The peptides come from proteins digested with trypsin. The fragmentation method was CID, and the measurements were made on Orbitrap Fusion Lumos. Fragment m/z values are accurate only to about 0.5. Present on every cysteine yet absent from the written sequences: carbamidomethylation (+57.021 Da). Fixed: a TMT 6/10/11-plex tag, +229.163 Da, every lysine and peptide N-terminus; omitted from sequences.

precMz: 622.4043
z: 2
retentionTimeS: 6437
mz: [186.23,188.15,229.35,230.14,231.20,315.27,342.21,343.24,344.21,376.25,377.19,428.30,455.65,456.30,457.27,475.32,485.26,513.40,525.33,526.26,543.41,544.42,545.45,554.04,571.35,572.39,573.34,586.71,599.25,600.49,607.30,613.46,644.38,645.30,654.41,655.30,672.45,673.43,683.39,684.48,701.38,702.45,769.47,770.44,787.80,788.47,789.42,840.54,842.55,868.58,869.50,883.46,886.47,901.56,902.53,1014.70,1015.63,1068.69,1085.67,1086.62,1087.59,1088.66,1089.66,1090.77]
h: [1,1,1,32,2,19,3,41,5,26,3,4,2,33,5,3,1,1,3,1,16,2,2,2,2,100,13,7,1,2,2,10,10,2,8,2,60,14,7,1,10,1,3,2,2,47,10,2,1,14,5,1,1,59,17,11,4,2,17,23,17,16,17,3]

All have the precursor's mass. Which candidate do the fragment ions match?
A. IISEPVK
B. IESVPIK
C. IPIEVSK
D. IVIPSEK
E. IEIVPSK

A fits best. b and y ions matched in the spectrum: 12 for A, 5 for B, 4 for C, 4 for D and 5 for E.

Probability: 0.85
Other contenders: LLSEPVK [0.10]
Peaks accounted for for the first candidate:
mz,ion
315.27,a1
342.21,y4-H2O 2+
343.24,b1
376.25,y1
377.19,y1 13C
428.30,a2
456.30,b2
475.32,y2
525.33,b3-H2O
526.26,b3-H2O 13C
543.41,b3
544.42,b3 13C
572.39,y3
573.34,y3 13C
613.46,precursor-H2O 2+
644.38,a4
654.41,b4-H2O
655.30,b4-H2O 13C
672.45,b4
673.43,b4 13C
683.39,y4-H2O
701.38,y4
702.45,y4 13C
769.47,b5
788.47,y5
789.42,y5 13C
840.54,a6
868.58,b6
869.50,b6 13C
901.56,y6
902.53,y6 13C